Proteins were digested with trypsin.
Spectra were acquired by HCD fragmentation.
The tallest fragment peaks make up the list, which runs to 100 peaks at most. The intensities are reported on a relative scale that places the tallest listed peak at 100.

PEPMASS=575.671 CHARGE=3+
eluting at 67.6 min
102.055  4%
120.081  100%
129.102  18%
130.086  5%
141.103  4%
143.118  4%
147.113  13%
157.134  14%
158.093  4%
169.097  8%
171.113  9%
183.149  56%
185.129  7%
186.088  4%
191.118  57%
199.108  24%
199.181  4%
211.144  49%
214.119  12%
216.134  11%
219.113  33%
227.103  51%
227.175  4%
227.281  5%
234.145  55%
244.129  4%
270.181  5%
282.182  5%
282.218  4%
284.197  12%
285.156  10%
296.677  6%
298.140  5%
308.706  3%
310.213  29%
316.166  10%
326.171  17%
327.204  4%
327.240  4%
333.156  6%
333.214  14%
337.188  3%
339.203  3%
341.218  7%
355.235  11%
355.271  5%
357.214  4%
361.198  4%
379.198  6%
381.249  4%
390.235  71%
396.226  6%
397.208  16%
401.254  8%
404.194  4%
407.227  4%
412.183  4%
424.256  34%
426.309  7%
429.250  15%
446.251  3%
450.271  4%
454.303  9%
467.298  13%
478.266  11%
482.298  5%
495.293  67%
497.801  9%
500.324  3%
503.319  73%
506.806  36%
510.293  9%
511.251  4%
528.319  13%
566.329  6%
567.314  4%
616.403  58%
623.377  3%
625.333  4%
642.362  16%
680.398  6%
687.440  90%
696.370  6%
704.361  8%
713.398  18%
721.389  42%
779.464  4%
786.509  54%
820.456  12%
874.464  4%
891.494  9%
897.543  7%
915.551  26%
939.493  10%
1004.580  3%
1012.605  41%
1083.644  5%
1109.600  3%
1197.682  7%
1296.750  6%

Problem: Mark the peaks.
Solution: 147.113 is y1 | 234.145 is y2 | 333.214 is y3 | 390.235 is y4 | 503.319 is y5 | 616.403 is y6 | 308.706 is y6 2+ | 687.440 is y7 | 786.509 is y8 | 915.551 is y9 | 1012.605 is y10 | 506.806 is y10 2+ | 1083.644 is y11 | 1197.682 is y12 | 1296.750 is y13 | 219.113 is b2 | 316.166 is b3 | 429.250 is b4 | 528.319 is b5 | 642.362 is b6 | 713.398 is b7 | 939.493 is b9 | 1109.600 is b11 | 129.102 is y1-H2O | 130.086 is y1-NH3 | 216.134 is y2-H2O | 897.543 is y9-H2O | 497.801 is y10-H2O 2+ | 625.333 is b6-NH3 | 696.370 is b7-NH3 | 191.118 is a2 | 401.254 is a4 | 500.324 is a5 | 141.103 is int. AP-CO | 143.118 is int. VA-CO | 157.134 is int. AI-CO | 158.093 is int. NA-CO | 169.097 is int. AP | 171.113 is int. VA | 183.149 is int. PI-CO | 185.129 is int. AI | 186.088 is int. NA | 199.108 is int. PE-CO | 199.181 is int. IL-CO | 211.144 is int. PI | 214.119 is int. VN | 227.103 is int. PE | 227.175 is int. IL | 244.129 is int. GVS | 270.181 is int. LGV | 282.182 is int. API | 284.197 is int. VAI | 285.156 is int. VNA | 298.140 is int. APE | 310.213 is int. PIV | 326.171 is int. PEV | 327.204 is int. IVN | 355.235 is int. AILG | 357.214 is int. LGVS | 381.249 is int. APIV | 397.208 is int. APEV | 412.183 is int. NAPE | 424.256 is int. PIVN | 495.293 is int. PIVNA | 510.293 is int. PEVAI | 623.377 is int. PEVAIL | 102.055 is imm(E) | 120.081 is imm(F)

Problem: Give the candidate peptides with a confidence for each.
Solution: {"FAPIVNAPEVAILGVSK": "very high, 99%"}

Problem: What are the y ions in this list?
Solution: y1, y2, y3, y4, y5, y6, y7, y8, y9, y10, y11, y12 and y13.

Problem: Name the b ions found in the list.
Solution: b2, b3, b4, b5, b6, b7, b9 and b11.